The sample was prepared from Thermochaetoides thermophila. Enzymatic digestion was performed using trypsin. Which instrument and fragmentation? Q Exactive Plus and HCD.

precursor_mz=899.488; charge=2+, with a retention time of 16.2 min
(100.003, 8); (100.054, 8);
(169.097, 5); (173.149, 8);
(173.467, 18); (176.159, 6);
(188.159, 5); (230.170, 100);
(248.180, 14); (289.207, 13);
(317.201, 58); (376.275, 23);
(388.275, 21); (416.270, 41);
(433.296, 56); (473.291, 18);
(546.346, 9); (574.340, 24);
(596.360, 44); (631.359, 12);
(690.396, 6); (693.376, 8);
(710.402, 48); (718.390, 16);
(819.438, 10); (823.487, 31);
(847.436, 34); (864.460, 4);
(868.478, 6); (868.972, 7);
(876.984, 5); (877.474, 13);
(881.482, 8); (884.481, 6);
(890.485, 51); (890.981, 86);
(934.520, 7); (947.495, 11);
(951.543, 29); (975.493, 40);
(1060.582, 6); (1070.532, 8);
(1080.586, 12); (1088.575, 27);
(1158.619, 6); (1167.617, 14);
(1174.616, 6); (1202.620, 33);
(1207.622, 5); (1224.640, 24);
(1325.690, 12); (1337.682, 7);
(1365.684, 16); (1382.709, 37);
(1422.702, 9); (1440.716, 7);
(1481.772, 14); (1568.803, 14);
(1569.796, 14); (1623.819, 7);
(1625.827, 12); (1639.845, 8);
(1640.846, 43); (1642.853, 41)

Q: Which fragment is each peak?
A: 376.275 y1, 433.296 y2, 596.360 y3, 710.402 y4, 823.487 y5, 951.543 y6, 1080.586 y7, 1167.617 y8, 1224.640 y9, 1325.690 y10, 1382.709 y11, 1481.772 y12, 317.201 b1, 416.270 b2, 473.291 b3, 574.340 b4, 631.359 b5, 718.390 b6, 847.436 b7, 975.493 b8, 1088.575 b9, 1202.620 b10, 1365.684 b11, 1422.702 b12, 693.376 y4-NH3, 934.520 y6-NH3, 1207.622 y9-NH3, 289.207 a1, 388.275 a2, 546.346 a4, 690.396 a6, 819.438 a7, 947.495 a8, 1060.582 a9, 1174.616 a10, 1337.682 a11, 890.485 prec-H2O^2+, 890.981 prec-NH3^2+, 230.170 intact tag

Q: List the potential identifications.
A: (tmt)-SVGTGSEQLNYGK(tmt)
Posterior probability: 99%